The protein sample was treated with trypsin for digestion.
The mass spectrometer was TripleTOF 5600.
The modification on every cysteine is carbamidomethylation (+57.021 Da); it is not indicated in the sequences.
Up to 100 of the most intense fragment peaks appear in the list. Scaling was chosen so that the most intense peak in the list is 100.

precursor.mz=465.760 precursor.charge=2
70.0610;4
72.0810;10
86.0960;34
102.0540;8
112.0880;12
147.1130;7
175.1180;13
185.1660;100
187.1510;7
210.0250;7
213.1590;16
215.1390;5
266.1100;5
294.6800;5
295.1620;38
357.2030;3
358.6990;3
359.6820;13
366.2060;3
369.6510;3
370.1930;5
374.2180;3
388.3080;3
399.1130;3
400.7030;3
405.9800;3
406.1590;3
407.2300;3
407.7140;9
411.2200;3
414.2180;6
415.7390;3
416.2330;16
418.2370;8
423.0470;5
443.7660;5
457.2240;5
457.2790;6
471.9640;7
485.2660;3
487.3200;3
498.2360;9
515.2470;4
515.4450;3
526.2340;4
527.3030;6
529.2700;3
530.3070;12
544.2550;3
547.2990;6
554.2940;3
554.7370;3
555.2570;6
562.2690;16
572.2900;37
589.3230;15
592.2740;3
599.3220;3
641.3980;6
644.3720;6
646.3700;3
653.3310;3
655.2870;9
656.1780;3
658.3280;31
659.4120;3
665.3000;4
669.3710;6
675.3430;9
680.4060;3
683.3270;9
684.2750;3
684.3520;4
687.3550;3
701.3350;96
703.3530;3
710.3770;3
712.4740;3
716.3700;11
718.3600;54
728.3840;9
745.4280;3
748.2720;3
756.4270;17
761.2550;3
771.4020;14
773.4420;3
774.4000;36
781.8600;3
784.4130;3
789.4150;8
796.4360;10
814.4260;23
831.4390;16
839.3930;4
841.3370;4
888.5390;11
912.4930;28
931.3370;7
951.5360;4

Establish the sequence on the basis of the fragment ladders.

The precursor m/z of 465.760 at charge 2+ translates to a neutral mass of 929.505 Da.

The y ladder begins at 19.018 (water plus a proton) and is read from the C-terminus:
y1 175.1180: +156.1002 = R
y ion 589.3230: +414.2050 = a gap (residues unknown)
y ion 718.3600: +129.0370 = E
y ion 831.4390: +113.0790 = L/I
Difference between MH+ and the last y ion: 99.07 = V

The b ions, taken from the N-terminus, build up from a proton (1.007):
b2 213.1590: +212.1517 = perhaps L/I + V (order unknown)
b ion 669.3710: +456.2120 = a gap (residues unknown)
Remaining mass between the last b ion and MH+ - H2O: 243.13 = perhaps D + K, or R + S (order unknown)

From b 669.3710, y 589.3230 and the neutral mass: 327.17 = a gap (residues unknown)
From b 669.3710, y 175.1180 and the neutral mass: 87.03 = S

Reading, N- to C-terminus: VLE[327.17 Da]SR (unresolved stretches are given as masses). L stands for leucine or isoleucine, which have the same mass.

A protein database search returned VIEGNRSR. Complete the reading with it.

The gap of 327.17 is GNR, calculated 327.166.
The peptide's calculated mass is 929.504 Da.

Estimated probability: 95%
What each peak is: {"175.12": "y1+", "589.32": "y5+", "295.16": "y5++", "718.36": "y6+", "359.68": "y6++", "831.44": "y7+", "416.23": "y7++", "213.16": "b2+", "669.37": "b6+", "572.29": "y5-NH3+", "701.34": "y6-NH3+", "814.43": "y7-NH3+", "407.71": "y7-NH3++", "370.19": "b7-NH3++", "185.17": "a2+", "72.08": "imm(V)", "86.10": "imm(L/I)", "102.05": "imm(E)", "112.09": "imm(R-NH3)"}